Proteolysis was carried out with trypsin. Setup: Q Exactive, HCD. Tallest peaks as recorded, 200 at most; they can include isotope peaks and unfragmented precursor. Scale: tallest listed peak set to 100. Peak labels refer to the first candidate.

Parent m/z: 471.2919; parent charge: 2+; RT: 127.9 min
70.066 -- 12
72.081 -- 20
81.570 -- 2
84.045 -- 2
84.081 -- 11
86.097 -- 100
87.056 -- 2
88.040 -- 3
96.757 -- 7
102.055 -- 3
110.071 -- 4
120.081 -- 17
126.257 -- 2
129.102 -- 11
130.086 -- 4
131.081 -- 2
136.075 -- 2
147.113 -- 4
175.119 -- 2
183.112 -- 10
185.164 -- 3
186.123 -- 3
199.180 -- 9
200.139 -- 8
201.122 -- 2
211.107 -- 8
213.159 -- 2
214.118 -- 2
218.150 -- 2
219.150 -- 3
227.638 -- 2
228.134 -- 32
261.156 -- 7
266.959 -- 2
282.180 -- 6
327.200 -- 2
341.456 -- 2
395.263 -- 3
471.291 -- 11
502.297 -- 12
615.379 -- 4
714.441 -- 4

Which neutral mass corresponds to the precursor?
It comes to 940.569 Da, via (m/z − 1.00728) × 2.

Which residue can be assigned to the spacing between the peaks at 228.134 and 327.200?
Difference 99.066, in line with valine (V) (residue mass 99.068).

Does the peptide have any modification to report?
No modifications to list.

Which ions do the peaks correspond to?
imm. V at 72.081 | imm. K-NH3 at 84.081 | imm. L/I at 86.097 | imm. N at 87.056 | y1-H2O at 129.102 | y1-NH3 at 130.086 | y1 at 147.113 | VI-CO internal at 185.164 | NV-CO internal at 186.123 | a2 at 200.139 | y2-NH3 at 201.122 | b2-NH3 at 211.107 | VI internal at 213.159 | NV internal at 214.118 | y2 at 218.150 | b2 at 228.134 | b3 at 327.200 | precursor++ at 471.291 | y5 at 502.297 | y6 at 615.379

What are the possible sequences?
LNVIANVAK (prob. 99%)

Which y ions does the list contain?
y1, y2, y5 and y6.

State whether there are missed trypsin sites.
None.